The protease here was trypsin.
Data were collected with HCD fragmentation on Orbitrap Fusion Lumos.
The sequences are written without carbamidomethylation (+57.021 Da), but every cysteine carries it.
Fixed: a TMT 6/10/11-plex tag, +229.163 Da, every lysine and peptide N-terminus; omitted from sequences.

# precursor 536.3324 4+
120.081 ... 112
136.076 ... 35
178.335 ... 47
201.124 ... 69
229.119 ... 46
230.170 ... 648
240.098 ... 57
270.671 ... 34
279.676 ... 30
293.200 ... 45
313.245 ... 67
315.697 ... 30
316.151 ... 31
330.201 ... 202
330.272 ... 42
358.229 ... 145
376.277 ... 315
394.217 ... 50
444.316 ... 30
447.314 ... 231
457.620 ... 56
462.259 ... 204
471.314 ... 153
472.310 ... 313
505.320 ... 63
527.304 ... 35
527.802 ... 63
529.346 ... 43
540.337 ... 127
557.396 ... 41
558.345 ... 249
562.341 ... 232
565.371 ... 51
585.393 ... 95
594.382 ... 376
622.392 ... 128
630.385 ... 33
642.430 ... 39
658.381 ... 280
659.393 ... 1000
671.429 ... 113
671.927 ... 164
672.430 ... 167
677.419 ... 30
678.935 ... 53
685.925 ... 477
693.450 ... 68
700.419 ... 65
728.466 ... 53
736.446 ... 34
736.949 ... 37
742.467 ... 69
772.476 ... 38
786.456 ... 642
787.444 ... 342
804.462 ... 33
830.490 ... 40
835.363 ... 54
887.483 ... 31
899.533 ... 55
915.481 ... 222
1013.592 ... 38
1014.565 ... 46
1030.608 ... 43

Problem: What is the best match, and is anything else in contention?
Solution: QLSLDINKLPGEK (prob. 0.99)

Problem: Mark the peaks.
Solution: 201.124 is int LS, 229.119 is int LD, 230.170 is intact tag, 316.151 is int SLD, 330.201 is y4^2, 358.229 is b1, 376.277 is y1, 444.316 is int NK-CO, 471.314 is b2, 472.310 is int NK, 505.320 is y2, 540.337 is b3-H2O, 558.345 is b3, 562.341 is y3, 565.371 is y6^2, 585.393 is int INK, 622.392 is y7^2, 659.393 is y4, 671.429 is b4, 678.935 is y8^2, 685.925 is b8^2, 700.419 is int DINK, 736.446 is y9^2, 736.949 is y9^2 M+1, 742.467 is b9^2, 772.476 is y5, 786.456 is b5, 899.533 is b6, 1013.592 is b7
Probably mixed in: TMPVEQVFAK/3 at m/z 536.65, with 447.314 is y2, 462.259 is b2, 594.382 is y3, 658.381 is b4, 693.450 is y4, 915.481 is b6